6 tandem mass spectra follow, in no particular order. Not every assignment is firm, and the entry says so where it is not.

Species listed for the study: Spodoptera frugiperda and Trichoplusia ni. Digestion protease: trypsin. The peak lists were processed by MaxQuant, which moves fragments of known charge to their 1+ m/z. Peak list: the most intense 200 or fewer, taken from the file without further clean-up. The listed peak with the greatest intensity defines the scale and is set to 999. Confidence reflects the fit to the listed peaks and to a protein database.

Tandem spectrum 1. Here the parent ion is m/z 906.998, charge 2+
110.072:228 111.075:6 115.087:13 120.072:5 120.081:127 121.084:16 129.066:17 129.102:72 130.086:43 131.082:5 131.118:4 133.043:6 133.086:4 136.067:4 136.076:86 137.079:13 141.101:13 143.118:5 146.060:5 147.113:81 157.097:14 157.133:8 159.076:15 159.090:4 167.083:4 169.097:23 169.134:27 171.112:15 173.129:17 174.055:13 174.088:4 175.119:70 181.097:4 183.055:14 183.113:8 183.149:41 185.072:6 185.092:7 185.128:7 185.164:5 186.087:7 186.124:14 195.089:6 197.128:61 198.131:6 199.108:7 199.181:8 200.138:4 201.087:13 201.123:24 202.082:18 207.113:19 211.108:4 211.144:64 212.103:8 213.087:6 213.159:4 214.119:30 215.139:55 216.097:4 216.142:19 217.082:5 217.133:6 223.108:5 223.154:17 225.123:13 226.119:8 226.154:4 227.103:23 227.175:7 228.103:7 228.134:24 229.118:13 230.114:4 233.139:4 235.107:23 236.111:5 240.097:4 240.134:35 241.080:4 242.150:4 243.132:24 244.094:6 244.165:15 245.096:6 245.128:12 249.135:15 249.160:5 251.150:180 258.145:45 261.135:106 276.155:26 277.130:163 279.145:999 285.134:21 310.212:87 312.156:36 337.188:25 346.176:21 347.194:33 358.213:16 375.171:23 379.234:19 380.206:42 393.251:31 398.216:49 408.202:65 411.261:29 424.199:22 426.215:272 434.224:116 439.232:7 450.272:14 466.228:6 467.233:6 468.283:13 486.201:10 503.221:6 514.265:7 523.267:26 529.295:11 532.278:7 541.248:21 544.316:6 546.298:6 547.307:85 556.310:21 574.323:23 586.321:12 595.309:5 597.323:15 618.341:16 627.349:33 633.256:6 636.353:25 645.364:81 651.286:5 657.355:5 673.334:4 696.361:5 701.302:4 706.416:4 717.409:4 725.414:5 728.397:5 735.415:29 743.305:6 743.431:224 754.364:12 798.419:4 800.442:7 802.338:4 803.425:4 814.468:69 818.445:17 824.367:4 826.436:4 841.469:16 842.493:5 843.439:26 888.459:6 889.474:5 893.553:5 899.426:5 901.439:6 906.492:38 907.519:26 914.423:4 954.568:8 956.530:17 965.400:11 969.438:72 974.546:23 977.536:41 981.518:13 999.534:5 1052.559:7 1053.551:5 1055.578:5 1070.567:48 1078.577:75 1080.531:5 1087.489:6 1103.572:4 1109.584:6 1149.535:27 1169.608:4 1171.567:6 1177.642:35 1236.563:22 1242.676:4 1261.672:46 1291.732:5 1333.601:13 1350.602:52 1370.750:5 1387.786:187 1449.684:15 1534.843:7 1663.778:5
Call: (fo)-IHFPLVTYAPVISAEK
Reliability: 85%
Monoisotopic mass: 1811.9822 Da
Share of listed intensity explained: 69%
Backbone bonds with an ion: 13 of 15
Peaks accounted for: 147.113 -> y1 | 276.155 -> y2 | 347.194 -> y3 | 434.224 -> y4 | 547.307 -> y5 | 743.431 -> y7 | 814.468 -> y8 | 977.536 -> y9 | 1078.577 -> y10 | 1177.642 -> y11 | 1387.786 -> y13 | 1534.843 -> y14 | 279.145 -> b2 | 426.215 -> b3 | 523.267 -> b4 | 636.353 -> b5 | 735.415 -> b6 | 999.534 -> b8 | 1070.567 -> b9 | 129.102 -> y1-H2O | 130.086 -> y1-NH3 | 258.145 -> y2-H2O | 529.295 -> y5-H2O | 725.414 -> y7-H2O | 1370.750 -> y13-NH3 | 261.135 -> b2-H2O | 408.202 -> b3-H2O | 618.341 -> b5-H2O | 717.409 -> b6-H2O | 981.518 -> b8-H2O | 1052.559 -> b9-H2O | 251.150 -> a2 | 398.216 -> a3 | 131.082 -> internal SA-CO | 141.101 -> internal AP-CO | 159.076 -> internal SA | 169.097 -> internal AP | 169.134 -> internal PV-CO | 173.129 -> internal VT-CO | 183.113 -> internal VT-H2O | 183.149 -> internal PL-CO | 185.164 -> internal LV-CO | 197.128 -> internal PV | 201.087 -> internal AE | 201.123 -> internal VT | 207.113 -> internal YA-CO | 211.144 -> internal PL | 213.159 -> internal LV | 217.133 -> internal FP-CO | 235.107 -> internal YA | 245.128 -> internal FP | 285.134 -> internal HF | 310.212 -> internal PLV | 358.213 -> internal FPL | 411.261 -> internal PLVT | 468.283 -> internal PVISA | 574.323 -> internal PLVTY | 597.323 -> internal PVISAE | 645.364 -> internal PLVTYA | 110.072 -> imm(H) | 120.081 -> imm(F) | 136.076 -> imm(Y) | 111.075 -> imm(H) isotope | 121.084 -> imm(F) isotope | 137.079 -> imm(Y) isotope | 198.131 -> internal PV isotope | 236.111 -> internal YA isotope

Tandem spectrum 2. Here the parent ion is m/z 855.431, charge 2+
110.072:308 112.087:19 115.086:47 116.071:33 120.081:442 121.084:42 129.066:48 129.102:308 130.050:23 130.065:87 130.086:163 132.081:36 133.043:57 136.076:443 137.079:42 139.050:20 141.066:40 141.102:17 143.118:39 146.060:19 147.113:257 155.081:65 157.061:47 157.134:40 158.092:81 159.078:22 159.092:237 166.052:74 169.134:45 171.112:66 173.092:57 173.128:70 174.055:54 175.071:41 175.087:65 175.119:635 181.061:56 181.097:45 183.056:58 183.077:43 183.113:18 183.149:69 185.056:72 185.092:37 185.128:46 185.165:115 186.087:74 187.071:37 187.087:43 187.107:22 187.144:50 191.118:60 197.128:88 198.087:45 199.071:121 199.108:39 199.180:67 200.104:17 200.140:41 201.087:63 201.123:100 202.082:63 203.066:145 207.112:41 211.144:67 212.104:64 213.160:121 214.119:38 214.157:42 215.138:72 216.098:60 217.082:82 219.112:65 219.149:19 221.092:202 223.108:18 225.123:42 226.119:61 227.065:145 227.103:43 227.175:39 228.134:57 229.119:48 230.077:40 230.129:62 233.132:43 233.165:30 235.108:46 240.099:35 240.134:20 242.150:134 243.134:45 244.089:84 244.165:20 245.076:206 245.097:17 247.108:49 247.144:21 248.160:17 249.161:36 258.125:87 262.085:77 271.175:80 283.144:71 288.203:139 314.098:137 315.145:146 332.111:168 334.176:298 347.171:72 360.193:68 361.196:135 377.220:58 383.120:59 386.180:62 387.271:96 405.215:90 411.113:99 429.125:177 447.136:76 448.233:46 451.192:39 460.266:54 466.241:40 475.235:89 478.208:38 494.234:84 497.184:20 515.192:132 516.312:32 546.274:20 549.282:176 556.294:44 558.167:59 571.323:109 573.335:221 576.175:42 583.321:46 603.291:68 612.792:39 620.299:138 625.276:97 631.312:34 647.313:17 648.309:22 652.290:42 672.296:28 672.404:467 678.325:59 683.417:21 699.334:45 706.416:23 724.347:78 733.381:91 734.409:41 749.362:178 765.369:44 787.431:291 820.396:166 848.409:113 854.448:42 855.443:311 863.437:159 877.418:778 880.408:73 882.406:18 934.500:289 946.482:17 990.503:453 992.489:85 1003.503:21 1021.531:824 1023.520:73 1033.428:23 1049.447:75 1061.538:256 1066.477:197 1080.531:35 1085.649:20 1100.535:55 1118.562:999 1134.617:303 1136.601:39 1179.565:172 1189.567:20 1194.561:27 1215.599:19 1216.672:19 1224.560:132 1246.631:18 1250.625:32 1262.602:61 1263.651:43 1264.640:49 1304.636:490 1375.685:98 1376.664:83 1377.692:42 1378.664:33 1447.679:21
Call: YGIAWGALGAAETC(cam)LR with an M+1 precursor
Reliability: 99%
Monoisotopic mass: 1707.8403 Da
Share of listed intensity explained: 32%
Backbone bonds with an ion: 14 of 15
Peaks accounted for: 175.119 -> y1 | 288.203 -> y2 | 448.233 -> y3 | 549.282 -> y4 | 678.325 -> y5 | 749.362 -> y6 | 820.396 -> y7 | 877.418 -> y8 | 990.503 -> y9 | 1061.538 -> y10 | 1118.562 -> y11 | 1304.636 -> y12 | 1375.685 -> y13 | 221.092 -> b2 | 334.176 -> b3 | 405.215 -> b4 | 648.309 -> b6 | 158.092 -> y1-NH3 | 271.175 -> y2-NH3 | 377.220 -> a4 | 200.104 -> internal GAA | 242.150 -> internal GIA | 315.145 -> internal AWG | 386.180 -> internal AWGA | 112.087 -> imm(R-NH3) | 133.043 -> imm(C(cam)) | 136.076 -> imm(Y) | 159.092 -> imm(W) | 137.079 -> imm(Y) isotope

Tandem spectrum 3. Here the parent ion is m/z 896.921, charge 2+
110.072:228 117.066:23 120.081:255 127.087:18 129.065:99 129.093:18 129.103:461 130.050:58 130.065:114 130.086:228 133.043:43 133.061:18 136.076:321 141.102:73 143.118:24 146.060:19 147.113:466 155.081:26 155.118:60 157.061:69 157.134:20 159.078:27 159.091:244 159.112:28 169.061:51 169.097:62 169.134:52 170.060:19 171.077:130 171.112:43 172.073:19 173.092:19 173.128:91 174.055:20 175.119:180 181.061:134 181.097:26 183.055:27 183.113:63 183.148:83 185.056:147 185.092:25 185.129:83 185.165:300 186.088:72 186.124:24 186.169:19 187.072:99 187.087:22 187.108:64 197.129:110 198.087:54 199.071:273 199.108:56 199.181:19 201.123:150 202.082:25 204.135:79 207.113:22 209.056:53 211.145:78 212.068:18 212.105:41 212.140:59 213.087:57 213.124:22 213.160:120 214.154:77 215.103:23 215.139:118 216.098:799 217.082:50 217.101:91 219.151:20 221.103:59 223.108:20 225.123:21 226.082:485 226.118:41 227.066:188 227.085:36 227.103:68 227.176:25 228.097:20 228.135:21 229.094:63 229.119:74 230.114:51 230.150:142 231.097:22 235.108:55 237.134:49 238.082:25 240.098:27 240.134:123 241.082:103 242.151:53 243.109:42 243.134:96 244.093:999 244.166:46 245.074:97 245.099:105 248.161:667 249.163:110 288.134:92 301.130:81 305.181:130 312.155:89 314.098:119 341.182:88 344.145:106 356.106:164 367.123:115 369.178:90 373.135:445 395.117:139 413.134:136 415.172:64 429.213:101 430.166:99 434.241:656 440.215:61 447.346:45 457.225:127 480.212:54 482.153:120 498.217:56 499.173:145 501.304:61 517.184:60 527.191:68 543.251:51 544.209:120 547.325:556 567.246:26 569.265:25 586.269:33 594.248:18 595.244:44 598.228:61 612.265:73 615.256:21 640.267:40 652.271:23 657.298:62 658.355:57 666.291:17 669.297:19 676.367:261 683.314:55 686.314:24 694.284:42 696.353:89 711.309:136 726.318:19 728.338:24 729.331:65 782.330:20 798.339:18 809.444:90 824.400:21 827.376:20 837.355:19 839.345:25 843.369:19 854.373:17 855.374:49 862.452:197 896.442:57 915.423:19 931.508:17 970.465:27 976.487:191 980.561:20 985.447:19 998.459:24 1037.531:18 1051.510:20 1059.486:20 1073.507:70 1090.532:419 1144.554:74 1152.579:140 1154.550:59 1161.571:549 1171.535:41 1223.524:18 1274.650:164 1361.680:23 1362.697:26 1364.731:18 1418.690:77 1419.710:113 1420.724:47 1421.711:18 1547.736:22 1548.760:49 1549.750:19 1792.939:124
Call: NEEGSLANNWELWTK with an M+2 precursor
Reliability: 99%
Monoisotopic mass: 1789.8271 Da
Share of listed intensity explained: 53%
Backbone bonds with an ion: 13 of 14
Source protein: non-specific serine/threonine protein kinase (LOC118273317, A0A9R0EN28)
Species: Spodoptera frugiperda
Peaks accounted for: 147.113 -> y1 | 248.161 -> y2 | 434.241 -> y3 | 547.325 -> y4 | 676.367 -> y5 | 862.452 -> y6 | 976.487 -> y7 | 1090.532 -> y8 | 1161.571 -> y9 | 1274.650 -> y10 | 1361.680 -> y11 | 1547.736 -> y13 | 244.093 -> b2 | 373.135 -> b3 | 517.184 -> b5 | 129.103 -> y1-H2O | 130.086 -> y1-NH3 | 230.150 -> y2-H2O | 658.355 -> y5-H2O | 1073.507 -> y8-NH3 | 226.082 -> b2-H2O | 227.066 -> b2-NH3 | 356.106 -> b3-NH3 | 413.134 -> b4-NH3 | 612.265 -> b6-H2O | 216.098 -> a2 | 157.134 -> internal LA-CO | 159.078 -> internal EG-CO | 169.061 -> internal EG-H2O | 173.128 -> internal SL-CO | 183.113 -> internal SL-H2O | 185.129 -> internal LA | 186.088 -> internal AN | 187.072 -> internal EG | 201.123 -> internal SL | 215.139 -> internal EL-CO | 225.123 -> internal EL-H2O | 229.094 -> internal NN | 243.134 -> internal EL | 288.134 -> internal WT | 301.130 -> internal NW | 415.172 -> internal NNW | 429.213 -> internal WEL | 159.091 -> imm(W) | 217.101 -> a2 isotope | 227.085 -> b2-H2O isotope | 245.099 -> b2 isotope | 249.163 -> y2 isotope

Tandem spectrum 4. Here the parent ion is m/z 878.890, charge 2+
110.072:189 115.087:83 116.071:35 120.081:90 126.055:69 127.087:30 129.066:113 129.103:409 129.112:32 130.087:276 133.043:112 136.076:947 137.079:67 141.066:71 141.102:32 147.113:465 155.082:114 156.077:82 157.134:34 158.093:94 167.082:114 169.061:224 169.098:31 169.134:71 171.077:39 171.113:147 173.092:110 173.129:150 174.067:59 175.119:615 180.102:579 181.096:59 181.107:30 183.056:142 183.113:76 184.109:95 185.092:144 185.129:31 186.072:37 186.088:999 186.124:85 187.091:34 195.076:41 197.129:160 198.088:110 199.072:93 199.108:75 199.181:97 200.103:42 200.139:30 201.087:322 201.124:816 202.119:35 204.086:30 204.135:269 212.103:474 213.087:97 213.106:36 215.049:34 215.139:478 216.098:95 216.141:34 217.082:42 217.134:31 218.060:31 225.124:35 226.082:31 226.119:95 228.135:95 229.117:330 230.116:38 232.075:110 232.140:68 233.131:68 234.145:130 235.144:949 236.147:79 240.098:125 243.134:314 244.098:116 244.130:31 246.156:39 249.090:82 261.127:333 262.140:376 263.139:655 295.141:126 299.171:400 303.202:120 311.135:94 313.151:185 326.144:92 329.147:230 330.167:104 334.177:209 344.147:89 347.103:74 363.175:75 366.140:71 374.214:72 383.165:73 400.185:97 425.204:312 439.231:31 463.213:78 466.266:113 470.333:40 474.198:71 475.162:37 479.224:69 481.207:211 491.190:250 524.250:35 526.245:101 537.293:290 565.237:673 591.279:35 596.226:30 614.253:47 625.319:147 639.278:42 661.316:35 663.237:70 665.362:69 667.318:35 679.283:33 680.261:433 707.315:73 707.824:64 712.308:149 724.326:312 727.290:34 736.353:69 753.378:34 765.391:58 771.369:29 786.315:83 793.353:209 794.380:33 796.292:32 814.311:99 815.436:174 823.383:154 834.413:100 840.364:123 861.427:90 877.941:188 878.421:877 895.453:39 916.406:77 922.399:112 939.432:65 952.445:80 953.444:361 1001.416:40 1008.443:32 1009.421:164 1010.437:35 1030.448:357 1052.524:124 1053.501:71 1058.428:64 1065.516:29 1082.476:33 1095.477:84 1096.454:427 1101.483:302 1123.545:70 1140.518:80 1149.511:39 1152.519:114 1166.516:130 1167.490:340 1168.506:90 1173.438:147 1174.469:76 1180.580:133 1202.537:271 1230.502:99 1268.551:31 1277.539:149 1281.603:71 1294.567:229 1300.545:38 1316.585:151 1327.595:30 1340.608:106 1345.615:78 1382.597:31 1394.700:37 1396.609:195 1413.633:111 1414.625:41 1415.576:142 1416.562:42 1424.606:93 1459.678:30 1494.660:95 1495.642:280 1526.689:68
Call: DLDPNTANM(diox)QSLYDK
Reliability: 90%
Monoisotopic mass: 1755.7621 Da
Share of listed intensity explained: 22%
Backbone bonds with an ion: 12 of 14
Source protein: Rab GDP dissociation inhibitor (LOC118263272, A0A2H1WXM1)
Species: Spodoptera frugiperda
Peaks accounted for: 147.113 -> y1 | 262.140 -> y2 | 425.204 -> y3 | 625.319 -> y5 | 753.378 -> y6 | 916.406 -> y7 | 1030.448 -> y8 | 1101.483 -> y9 | 1202.537 -> y10 | 1316.585 -> y11 | 1413.633 -> y12 | 707.315 -> y12++ | 229.117 -> b2 | 344.147 -> b3 | 1495.642 -> b13 | 129.103 -> y1-H2O | 130.087 -> y1-NH3 | 244.130 -> y2-H2O | 736.353 -> y6-NH3 | 1396.609 -> y12-NH3 | 201.124 -> a2 | 295.141 -> internal PNT-H2O | 313.151 -> internal PNT | 136.076 -> imm(Y) | 137.079 -> imm(Y) isotope | 1414.625 -> y12 isotope

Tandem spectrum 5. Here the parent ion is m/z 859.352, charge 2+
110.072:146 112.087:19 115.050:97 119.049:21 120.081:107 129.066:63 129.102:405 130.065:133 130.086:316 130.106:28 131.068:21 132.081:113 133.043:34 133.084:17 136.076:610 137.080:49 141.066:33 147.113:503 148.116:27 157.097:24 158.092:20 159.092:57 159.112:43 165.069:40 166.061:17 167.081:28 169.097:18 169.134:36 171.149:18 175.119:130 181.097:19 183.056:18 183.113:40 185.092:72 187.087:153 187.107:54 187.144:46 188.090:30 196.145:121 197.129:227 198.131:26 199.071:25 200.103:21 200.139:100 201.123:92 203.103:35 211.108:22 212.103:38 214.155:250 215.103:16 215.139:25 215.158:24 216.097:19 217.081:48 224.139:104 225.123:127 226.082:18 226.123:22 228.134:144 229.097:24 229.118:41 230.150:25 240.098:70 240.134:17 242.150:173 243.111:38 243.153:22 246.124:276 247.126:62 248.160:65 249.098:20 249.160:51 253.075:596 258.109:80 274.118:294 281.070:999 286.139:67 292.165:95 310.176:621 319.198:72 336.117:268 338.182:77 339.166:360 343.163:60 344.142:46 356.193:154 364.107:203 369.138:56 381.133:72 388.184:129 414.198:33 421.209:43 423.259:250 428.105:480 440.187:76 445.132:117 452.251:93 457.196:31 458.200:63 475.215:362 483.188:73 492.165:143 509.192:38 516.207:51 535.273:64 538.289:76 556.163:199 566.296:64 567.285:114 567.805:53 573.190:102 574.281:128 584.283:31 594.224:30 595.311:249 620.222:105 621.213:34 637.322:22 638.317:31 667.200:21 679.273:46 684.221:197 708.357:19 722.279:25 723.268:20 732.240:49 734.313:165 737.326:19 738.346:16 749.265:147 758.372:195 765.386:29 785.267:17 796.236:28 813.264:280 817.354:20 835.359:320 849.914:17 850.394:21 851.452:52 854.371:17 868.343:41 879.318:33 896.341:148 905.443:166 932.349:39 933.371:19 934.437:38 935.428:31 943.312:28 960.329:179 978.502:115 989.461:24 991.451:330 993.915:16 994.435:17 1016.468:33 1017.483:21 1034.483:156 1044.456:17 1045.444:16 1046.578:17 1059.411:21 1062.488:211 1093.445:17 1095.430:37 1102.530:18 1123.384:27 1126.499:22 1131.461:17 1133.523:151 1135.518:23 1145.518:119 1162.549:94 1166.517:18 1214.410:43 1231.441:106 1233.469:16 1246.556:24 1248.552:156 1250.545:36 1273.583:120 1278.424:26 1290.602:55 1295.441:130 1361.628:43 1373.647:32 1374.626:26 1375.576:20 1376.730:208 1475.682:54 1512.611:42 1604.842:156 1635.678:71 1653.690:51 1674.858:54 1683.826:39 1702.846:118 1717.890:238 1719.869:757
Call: C(pyrocam)HM(ox)QQEFYGDIYK
Reliability: 75%
Peaks accounted for: 147.113 -> y1 | 310.176 -> y2 | 423.259 -> y3 | 538.289 -> y4 | 595.311 -> y5 | 758.372 -> y6 | 905.443 -> y7 | 1034.483 -> y8 | 1162.549 -> y9 | 1290.602 -> y10 | 281.070 -> b2 | 428.105 -> b3 | 556.163 -> b4 | 684.221 -> b5 | 813.264 -> b6 | 960.329 -> b7 | 1123.384 -> b8 | 1295.441 -> b10 | 129.102 -> y1-H2O | 130.086 -> y1-NH3 | 292.165 -> y2-H2O | 1016.468 -> y8-H2O | 1145.518 -> y9-NH3 | 1273.583 -> y10-NH3 | 364.107 -> b3-CH4SO | 492.165 -> b4-CH4SO | 620.222 -> b5-CH4SO | 667.200 -> b5-NH3 | 749.265 -> b6-CH4SO | 796.236 -> b6-NH3 | 896.341 -> b7-CH4SO | 943.312 -> b7-NH3 | 1231.441 -> b10-CH4SO | 1278.424 -> b10-NH3 | 253.075 -> a2 | 785.267 -> a6 | 286.139 -> internal GDI | 336.117 -> internal YGD | 483.188 -> internal FYGD | 110.072 -> imm(H) | 120.081 -> imm(F) | 136.076 -> imm(Y) | 130.106 -> y1-H2O isotope | 137.080 -> imm(Y) isotope | 148.116 -> y1 isotope

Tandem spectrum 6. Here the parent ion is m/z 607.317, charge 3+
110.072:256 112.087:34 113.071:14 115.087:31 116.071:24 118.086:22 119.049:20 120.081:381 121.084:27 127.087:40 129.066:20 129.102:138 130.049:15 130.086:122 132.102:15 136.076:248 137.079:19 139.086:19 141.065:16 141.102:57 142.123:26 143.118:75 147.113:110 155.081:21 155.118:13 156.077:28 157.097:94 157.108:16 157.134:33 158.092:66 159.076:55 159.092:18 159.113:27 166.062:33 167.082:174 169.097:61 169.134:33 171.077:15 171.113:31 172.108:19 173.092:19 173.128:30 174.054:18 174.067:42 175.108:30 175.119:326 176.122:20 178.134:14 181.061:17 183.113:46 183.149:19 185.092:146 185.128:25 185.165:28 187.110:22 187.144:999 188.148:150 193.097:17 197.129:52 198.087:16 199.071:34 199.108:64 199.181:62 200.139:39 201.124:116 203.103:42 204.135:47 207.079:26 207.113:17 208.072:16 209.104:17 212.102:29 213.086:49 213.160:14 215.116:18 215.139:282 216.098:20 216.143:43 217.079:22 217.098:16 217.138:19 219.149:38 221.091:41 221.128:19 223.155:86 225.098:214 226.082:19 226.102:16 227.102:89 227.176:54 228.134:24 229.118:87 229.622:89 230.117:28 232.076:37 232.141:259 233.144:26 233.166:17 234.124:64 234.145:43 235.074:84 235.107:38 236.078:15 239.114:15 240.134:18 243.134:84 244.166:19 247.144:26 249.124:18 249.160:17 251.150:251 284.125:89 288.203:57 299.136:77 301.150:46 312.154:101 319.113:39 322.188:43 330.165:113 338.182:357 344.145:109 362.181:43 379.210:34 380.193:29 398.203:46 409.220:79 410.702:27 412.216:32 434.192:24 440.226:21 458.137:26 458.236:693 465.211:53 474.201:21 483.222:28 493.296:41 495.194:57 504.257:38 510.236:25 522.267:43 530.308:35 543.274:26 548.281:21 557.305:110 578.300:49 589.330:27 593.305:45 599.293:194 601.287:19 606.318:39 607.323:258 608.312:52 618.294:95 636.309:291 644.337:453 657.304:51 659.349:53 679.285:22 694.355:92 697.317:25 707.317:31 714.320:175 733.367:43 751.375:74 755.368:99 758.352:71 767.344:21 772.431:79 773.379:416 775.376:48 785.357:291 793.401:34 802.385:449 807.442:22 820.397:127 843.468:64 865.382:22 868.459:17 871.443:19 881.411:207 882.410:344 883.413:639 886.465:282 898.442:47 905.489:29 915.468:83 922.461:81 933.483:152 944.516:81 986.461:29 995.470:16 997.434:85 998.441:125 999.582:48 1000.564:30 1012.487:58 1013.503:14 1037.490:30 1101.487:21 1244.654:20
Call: SHLPSNPSLLESVPEGR with an M+1 precursor
Reliability: 99%
Monoisotopic mass: 1817.9272 Da
Share of listed intensity explained: 35%
Backbone bonds with an ion: 13 of 16
Peaks accounted for: 175.119 -> y1 | 232.141 -> y2 | 458.236 -> y4 | 229.622 -> y4++ | 557.305 -> y5 | 644.337 -> y6 | 773.379 -> y7 | 886.465 -> y8 | 225.098 -> b2 | 338.182 -> b3 | 522.267 -> b5 | 636.309 -> b6 | 733.367 -> b7 | 820.397 -> b8 | 410.702 -> b8++ | 933.483 -> b9 | 157.108 -> y1-H2O | 158.092 -> y1-NH3 | 215.116 -> y2-NH3 | 440.226 -> y4-H2O | 755.368 -> y7-H2O | 868.459 -> y8-H2O | 504.257 -> b5-H2O | 618.294 -> b6-H2O | 802.385 -> b8-H2O | 915.468 -> b9-H2O | 608.312 -> a6 | 905.489 -> a9 | 284.125 -> internal PEG | 299.136 -> internal PSN | 312.154 -> internal LES-H2O | 330.165 -> internal LES | 412.216 -> internal LPSN | 483.222 -> internal PSNPS | 110.072 -> imm(H) | 112.087 -> imm(R-NH3) | 176.122 -> y1 isotope | 226.102 -> b2 isotope | 233.144 -> y2 isotope